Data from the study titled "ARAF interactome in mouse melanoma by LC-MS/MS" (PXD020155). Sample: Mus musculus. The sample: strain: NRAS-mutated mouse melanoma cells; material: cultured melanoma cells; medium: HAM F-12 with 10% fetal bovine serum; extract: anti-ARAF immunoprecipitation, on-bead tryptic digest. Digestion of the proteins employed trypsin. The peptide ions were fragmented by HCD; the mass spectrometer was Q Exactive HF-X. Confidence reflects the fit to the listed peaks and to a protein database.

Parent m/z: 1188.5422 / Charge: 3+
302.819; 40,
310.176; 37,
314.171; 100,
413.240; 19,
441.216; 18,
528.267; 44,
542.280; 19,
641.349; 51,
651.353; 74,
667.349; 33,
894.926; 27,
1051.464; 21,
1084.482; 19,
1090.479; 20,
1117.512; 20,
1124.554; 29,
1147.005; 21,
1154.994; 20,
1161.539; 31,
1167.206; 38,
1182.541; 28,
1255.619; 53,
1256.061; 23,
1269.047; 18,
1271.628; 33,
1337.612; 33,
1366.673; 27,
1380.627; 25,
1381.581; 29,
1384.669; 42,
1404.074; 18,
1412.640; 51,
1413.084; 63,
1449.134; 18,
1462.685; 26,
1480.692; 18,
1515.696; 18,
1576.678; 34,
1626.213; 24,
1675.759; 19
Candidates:
1. DVVVDLVC[Trioxidation]YRRNGHNEM[Oxidation]DEPMFTQPLMYK (35%)
Neutral mass: 3562.605 Da
Ion assignments: b3 = 314.17; y5 = 651.35; y10 = 1255.62; b6 = 641.35; b5 = 528.27; y11 = 1384.67; precursor-CH4SO+++ = 1167.21; y2 = 310.18; precursor-H2O+++ = 1182.54; b15++ = 894.93; b11 = 1366.67; b18++ = 1090.48; b19++ = 1154.99; b4 = 413.24; b21++ = 1269.05; y3 = 441.22; y22-NH3++ = 1404.07